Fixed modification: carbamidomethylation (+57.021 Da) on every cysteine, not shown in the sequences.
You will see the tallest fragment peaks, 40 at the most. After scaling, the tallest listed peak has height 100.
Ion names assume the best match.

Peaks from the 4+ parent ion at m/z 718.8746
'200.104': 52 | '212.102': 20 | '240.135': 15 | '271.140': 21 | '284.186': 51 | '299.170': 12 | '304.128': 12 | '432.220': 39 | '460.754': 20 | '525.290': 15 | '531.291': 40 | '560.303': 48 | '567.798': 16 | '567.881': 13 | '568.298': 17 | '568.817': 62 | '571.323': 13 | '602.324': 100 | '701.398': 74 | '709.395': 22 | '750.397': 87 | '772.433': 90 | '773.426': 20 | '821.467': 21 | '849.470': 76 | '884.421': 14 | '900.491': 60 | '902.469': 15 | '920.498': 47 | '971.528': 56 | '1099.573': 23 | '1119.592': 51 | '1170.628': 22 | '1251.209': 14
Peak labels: 432.220 y3; 531.291 y4; 602.324 y5; 701.398 y6; 772.433 y7; 900.491 y8; 971.528 y9; 1099.573 y10; 1170.628 y11; 750.397 b6; 849.470 b7; 920.498 b8; 460.754 b8++; 1119.592 b10; 560.303 b10++; 821.467 a7; 200.104 int(AQ); 271.140 int(AQA); 299.170 int(VAQ)
Best hit: REIFFGVAQAYYGTVAQAQAVAVQER (prob. 0.99)
Modifications: none; Formula: C130H198N36O38; Theoretical neutral mass: 2871.4668 Da; Backbone bonds with an ion: 13 of 25; Protein match: Outer membrane efflux protein domain protein (MXAN_6487, Q1CYB4); Neutral mass: 2871.469 Da; Residues whose order the peaks leave open: R1-G6, Q9-A10, Y11-V15, Q24-R26

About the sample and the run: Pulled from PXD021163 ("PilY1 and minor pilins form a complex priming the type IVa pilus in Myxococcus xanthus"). Sample: Myxococcus xanthus DK 1622. Experimental condition: strain: DK1622 derivative. Enzymatic digestion was performed using trypsin. Mass spectrometer: Q Exactive.